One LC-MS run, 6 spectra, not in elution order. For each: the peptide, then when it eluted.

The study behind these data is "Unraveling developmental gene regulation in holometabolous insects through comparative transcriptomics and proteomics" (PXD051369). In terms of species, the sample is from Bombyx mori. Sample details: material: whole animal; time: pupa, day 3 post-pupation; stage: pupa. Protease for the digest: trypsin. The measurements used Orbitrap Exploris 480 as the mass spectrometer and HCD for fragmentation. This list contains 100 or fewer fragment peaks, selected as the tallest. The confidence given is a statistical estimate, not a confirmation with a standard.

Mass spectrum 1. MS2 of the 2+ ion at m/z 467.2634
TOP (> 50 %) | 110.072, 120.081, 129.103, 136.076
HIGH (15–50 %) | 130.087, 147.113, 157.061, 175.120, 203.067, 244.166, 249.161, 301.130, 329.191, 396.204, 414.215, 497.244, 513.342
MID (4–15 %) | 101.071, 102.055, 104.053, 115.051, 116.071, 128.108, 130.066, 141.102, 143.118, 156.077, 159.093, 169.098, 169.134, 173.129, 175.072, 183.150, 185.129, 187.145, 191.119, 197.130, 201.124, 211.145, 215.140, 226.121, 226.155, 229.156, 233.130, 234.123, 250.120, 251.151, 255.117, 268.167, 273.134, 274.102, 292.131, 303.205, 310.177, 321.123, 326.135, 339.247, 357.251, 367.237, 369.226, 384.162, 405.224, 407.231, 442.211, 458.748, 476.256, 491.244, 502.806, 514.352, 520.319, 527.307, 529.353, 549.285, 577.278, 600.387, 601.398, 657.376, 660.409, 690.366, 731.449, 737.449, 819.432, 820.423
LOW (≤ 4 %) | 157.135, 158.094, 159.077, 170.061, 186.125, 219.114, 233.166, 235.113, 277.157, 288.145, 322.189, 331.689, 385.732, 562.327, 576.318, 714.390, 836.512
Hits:
* YLHYLPK, very high, 99%
Assigned peaks:
m/z 110.07: imm. H
m/z 129.10: y1-H2O
m/z 130.09: y1-NH3
m/z 136.08: imm. Y
m/z 147.11: y1
m/z 183.15: int. LP-CO
m/z 211.15: int. LP
m/z 226.16: y2-H2O
m/z 244.17: y2
m/z 249.16: a2
m/z 251.15: int. LH
m/z 273.13: int. HY-CO
m/z 277.16: b2
m/z 301.13: int. HY
m/z 329.19: y5++
m/z 357.25: y3
m/z 385.73: y6++
m/z 396.20: b3-H2O
m/z 414.22: b3
m/z 458.75: parent-NH3++
m/z 520.32: y4
m/z 549.29: a4
m/z 577.28: b4
m/z 657.38: y5
m/z 690.37: b5
Elution time: 68.4 minutes

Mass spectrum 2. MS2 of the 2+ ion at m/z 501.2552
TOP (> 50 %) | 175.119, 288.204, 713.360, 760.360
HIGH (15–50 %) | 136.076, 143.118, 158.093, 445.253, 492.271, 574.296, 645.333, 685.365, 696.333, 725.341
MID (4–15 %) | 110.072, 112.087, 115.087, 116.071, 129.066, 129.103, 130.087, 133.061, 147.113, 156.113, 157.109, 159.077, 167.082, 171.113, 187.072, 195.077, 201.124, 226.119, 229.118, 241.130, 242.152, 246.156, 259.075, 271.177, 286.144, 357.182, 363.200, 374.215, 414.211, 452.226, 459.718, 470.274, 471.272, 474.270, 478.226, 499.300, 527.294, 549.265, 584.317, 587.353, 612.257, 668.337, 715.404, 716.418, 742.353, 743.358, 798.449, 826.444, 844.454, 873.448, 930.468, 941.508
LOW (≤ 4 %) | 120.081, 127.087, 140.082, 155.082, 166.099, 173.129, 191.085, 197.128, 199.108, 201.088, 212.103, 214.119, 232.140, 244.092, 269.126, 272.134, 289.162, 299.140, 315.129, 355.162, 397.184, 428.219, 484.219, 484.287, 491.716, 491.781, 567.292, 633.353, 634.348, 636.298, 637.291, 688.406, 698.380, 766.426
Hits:
* AGIN(deam)AEAQAR, very high, 99%
Assigned peaks:
m/z 112.09: imm. R-NH3
m/z 129.07: b2
m/z 157.11: y1-H2O
m/z 158.09: y1-NH3
m/z 175.12: y1
m/z 242.15: b3
m/z 246.16: y2
m/z 357.18: b4
m/z 374.22: y3
m/z 428.22: b5
m/z 445.25: y4
m/z 574.30: y5
m/z 645.33: y6
m/z 742.35: y7-H2O
m/z 760.36: y7
m/z 873.45: y8
m/z 930.47: y9
Elution time: 32.1 minutes

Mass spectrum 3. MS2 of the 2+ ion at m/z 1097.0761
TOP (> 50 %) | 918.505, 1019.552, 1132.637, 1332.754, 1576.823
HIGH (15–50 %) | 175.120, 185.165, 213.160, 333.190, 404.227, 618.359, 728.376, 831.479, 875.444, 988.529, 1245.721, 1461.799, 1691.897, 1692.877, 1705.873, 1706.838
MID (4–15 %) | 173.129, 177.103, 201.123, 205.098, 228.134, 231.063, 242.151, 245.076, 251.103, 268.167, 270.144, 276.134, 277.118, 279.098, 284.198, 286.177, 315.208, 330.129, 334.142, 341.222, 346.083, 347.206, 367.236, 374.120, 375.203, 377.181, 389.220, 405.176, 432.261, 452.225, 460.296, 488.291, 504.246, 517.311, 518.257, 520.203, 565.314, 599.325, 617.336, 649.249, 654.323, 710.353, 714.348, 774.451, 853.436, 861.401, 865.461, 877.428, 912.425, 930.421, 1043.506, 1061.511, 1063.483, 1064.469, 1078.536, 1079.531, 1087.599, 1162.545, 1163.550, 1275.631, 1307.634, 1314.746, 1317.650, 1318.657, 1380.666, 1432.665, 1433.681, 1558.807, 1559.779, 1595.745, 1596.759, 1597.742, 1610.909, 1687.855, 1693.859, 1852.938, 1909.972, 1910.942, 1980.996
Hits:
* IVAGFEN(deam)ESLLTSGGVTIAGTR, very high, 99%
Assigned peaks:
m/z 173.13: int. SL-CO
m/z 175.12: y1
m/z 177.10: int. GF-CO
m/z 185.17: a2
m/z 201.12: int. SL
m/z 205.10: int. GF
m/z 213.16: b2
m/z 228.13: int. VAG
m/z 242.15: int. IAG
m/z 245.08: int. EN(deam)
m/z 268.17: int. TIA-H2O
m/z 276.13: int. AGF
m/z 277.12: int. FE
m/z 284.20: b3
m/z 286.18: int. TIA
m/z 333.19: y3
m/z 334.14: int. GFE
m/z 341.22: b4
m/z 374.12: int. EN(deam)E
m/z 375.20: int. VAGF
m/z 404.23: y4
m/z 405.18: int. AGFE
m/z 460.30: a5
m/z 488.29: b5
m/z 517.31: y5
m/z 599.33: b6-H2O
m/z 617.34: b6
m/z 618.36: y6
m/z 714.35: b7-H2O
m/z 774.45: y8
m/z 831.48: y9
m/z 853.44: y17++
m/z 861.40: b8
m/z 918.51: y10
m/z 930.42: b9-H2O
m/z 1019.55: y11
m/z 1043.51: b10-H2O
m/z 1061.51: b10
m/z 1132.64: y12
m/z 1245.72: y13
m/z 1314.75: y14-H2O
m/z 1332.75: y14
m/z 1461.80: y15
m/z 1558.81: y16-H2O
m/z 1576.82: y16
m/z 1687.86: y17-H2O
m/z 1705.87: y17
m/z 1852.94: y18
m/z 1909.97: y19
m/z 1981.00: y20
Elution time: 105.7 minutes

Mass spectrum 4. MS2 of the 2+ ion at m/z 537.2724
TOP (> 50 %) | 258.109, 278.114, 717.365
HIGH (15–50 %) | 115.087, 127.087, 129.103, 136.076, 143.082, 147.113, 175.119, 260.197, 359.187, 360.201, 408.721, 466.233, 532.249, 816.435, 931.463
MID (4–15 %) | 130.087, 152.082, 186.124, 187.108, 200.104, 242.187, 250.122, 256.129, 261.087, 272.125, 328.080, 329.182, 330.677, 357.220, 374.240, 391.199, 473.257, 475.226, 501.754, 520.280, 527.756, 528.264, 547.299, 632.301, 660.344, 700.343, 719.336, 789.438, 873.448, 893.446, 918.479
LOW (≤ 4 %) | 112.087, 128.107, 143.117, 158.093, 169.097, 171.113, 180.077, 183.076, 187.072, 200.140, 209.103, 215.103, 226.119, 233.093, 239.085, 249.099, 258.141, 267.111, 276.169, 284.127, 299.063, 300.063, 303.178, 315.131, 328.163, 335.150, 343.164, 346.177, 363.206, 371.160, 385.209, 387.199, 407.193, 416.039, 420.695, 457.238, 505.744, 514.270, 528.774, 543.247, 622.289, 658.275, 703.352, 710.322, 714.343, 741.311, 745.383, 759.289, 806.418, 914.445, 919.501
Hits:
* AADVGKGDGQR, very high, 99%
Assigned peaks:
m/z 112.09: imm. R-NH3
m/z 115.09: a2
m/z 143.08: b2
m/z 158.09: y1-NH3
m/z 175.12: y1
m/z 186.12: int. GK
m/z 187.07: int. AD
m/z 187.11: int. DV-CO
m/z 215.10: int. DV
m/z 258.11: b3
m/z 272.13: int. DVG
m/z 303.18: y2
m/z 330.68: y6++
m/z 343.16: int. ADVG
m/z 359.19: y7++
m/z 360.20: y3
m/z 408.72: y8++
m/z 466.23: y9++
m/z 475.23: y4
m/z 501.75: y10++
m/z 528.26: parent-H2O++
m/z 532.25: y5
m/z 660.34: y6
m/z 700.34: y7-NH3
m/z 714.34: b8
m/z 717.37: y7
m/z 816.44: y8
m/z 931.46: y9
Elution time: 25.8 minutes

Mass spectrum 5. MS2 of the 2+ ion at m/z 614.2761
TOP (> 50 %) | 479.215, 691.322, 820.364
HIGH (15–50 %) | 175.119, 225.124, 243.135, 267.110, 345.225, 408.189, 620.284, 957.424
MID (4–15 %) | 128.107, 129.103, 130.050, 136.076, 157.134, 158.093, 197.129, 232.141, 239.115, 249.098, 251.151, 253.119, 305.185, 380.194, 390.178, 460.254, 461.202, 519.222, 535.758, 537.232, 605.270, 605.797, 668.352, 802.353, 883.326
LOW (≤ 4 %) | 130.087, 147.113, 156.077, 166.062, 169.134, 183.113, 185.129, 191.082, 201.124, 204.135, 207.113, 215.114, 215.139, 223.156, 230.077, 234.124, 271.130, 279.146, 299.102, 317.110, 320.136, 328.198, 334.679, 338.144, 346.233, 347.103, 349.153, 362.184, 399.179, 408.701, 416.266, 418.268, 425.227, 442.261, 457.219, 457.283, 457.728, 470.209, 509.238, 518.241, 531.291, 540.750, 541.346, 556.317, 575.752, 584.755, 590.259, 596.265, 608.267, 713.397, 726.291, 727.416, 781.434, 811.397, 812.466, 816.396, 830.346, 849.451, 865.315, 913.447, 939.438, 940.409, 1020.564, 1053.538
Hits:
* (ac)-DLHEAC(cam)DLGR, high, 85%
* anything else, very low, 15%
Assigned peaks:
m/z 130.05: a1
m/z 158.09: y1-NH3
m/z 175.12: y1
m/z 215.11: y2-NH3
m/z 223.16: int. LH-CO
m/z 232.14: y2
m/z 239.12: int. HE-CO
m/z 243.14: a2
m/z 249.10: int. HE-H2O
m/z 251.15: int. LH
m/z 253.12: b2-H2O
m/z 267.11: int. HE
m/z 271.13: b2
m/z 320.14: int. HEA-H2O
m/z 328.20: y3-NH3
m/z 338.14: int. HEA
m/z 345.23: y3
m/z 347.10: int. AC(cam)D
m/z 380.19: a3
m/z 390.18: b3-H2O
m/z 408.19: b3
m/z 460.25: y4
m/z 470.21: y8-H2O++
m/z 479.22: y8++
m/z 509.24: a4
m/z 519.22: b4-H2O
m/z 535.76: y9++
m/z 537.23: b4
m/z 590.26: b5-H2O
m/z 605.27: parent-H2O++
m/z 608.27: b5
m/z 620.28: y5
m/z 691.32: y6
m/z 802.35: y7-H2O
m/z 820.36: y7
m/z 865.32: b7-H2O
m/z 883.33: b7
m/z 957.42: y8
Elution time: 48.4 minutes

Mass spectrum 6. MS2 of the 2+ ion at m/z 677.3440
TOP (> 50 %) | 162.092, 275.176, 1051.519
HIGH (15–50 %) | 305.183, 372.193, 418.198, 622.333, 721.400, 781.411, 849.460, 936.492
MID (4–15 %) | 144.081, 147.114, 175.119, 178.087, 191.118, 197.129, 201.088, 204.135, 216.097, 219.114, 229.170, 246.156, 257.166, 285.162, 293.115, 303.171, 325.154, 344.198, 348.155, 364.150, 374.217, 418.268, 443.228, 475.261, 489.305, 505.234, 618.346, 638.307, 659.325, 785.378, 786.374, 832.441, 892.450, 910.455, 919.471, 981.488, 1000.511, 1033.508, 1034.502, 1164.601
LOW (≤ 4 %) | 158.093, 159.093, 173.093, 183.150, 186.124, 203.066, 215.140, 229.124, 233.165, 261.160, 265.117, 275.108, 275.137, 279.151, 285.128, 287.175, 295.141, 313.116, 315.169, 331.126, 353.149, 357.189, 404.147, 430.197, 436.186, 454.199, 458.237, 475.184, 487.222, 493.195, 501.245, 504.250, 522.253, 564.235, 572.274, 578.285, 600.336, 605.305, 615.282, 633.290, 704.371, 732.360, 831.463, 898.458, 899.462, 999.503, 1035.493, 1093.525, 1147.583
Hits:
* (ac)-FLDSQVFTQAR, high, 85%
* anything else, very low, 15%
Assigned peaks:
m/z 158.09: y1-NH3
m/z 162.09: a1
m/z 175.12: y1
m/z 203.07: int. DS
m/z 216.10: int. SQ
m/z 246.16: y2
m/z 275.18: a2
m/z 285.16: b2-H2O
m/z 303.17: b2
m/z 313.12: int. DSQ-H2O
m/z 315.17: int. SQV
m/z 331.13: int. DSQ
m/z 357.19: y3-NH3
m/z 374.22: y3
m/z 418.20: b3
m/z 430.20: int. DSQV
m/z 458.24: y4-NH3
m/z 475.26: y4
m/z 487.22: b4-H2O
m/z 505.23: b4
m/z 605.31: y5-NH3
m/z 615.28: b5-H2O
m/z 622.33: y5
m/z 633.29: b5
m/z 704.37: y6-NH3
m/z 721.40: y6
m/z 732.36: b6
m/z 832.44: y7-NH3
m/z 849.46: y7
m/z 919.47: y8-NH3
m/z 936.49: y8
m/z 1033.51: y9-H2O
m/z 1034.50: y9-NH3
m/z 1051.52: y9
m/z 1147.58: y10-NH3
m/z 1164.60: y10
Elution time: 111.9 minutes